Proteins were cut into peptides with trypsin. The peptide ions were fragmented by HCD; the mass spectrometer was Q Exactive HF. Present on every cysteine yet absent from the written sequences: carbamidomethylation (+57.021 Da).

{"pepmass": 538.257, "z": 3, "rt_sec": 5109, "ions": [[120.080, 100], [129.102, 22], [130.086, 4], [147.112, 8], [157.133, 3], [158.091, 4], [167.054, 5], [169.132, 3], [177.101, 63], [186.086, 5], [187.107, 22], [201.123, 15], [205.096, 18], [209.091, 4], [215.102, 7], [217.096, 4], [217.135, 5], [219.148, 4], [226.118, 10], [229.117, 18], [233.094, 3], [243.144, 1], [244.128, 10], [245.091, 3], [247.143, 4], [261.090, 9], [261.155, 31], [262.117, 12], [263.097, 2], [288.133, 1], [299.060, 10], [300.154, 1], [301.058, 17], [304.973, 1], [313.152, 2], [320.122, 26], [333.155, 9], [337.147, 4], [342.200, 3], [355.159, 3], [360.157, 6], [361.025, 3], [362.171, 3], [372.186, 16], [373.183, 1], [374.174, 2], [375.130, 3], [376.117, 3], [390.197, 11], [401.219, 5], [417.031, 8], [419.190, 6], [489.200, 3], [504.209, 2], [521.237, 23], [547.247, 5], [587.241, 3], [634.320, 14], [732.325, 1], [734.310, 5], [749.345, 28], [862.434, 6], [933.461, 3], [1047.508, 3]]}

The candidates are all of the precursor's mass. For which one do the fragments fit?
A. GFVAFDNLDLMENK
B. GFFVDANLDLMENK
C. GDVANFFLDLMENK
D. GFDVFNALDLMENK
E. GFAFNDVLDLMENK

The peptide is GFDVFNALDLMENK (D).

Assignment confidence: firm
Peak annotations: {"120.080": "Imm-F", "129.102": "y1-18", "130.086": "y1-17", "147.112": "y1", "158.091": "int(NA-28)", "177.101": "a2", "186.086": "int(NA)", "187.107": "int(DV-28)", "201.123": "int(LD-28)", "205.096": "b2", "215.102": "int(DV)", "219.148": "int(VF-28)", "229.117": "int(LD)", "233.094": "int(ME-28)", "243.144": "y2-18", "244.128": "y2-17", "247.143": "int(VF)", "261.090": "int(ME)", "261.155": "y2", "262.117": "int(FN)", "300.154": "int(ALD)", "320.122": "b3", "333.155": "int(FNA)", "342.200": "int(LDL)", "360.157": "int(DLM)", "362.171": "int(FDV)", "372.186": "y3-18", "374.174": "int(LME)", "375.130": "int(MEN)", "390.197": "y3", "419.190": "b4", "489.200": "int(DLME)", "504.209": "y4-17", "521.237": "y4", "634.320": "y5", "732.325": "y6-17", "734.310": "b7-17", "749.345": "y6", "862.434": "y7", "933.461": "y8", "1047.508": "y9"}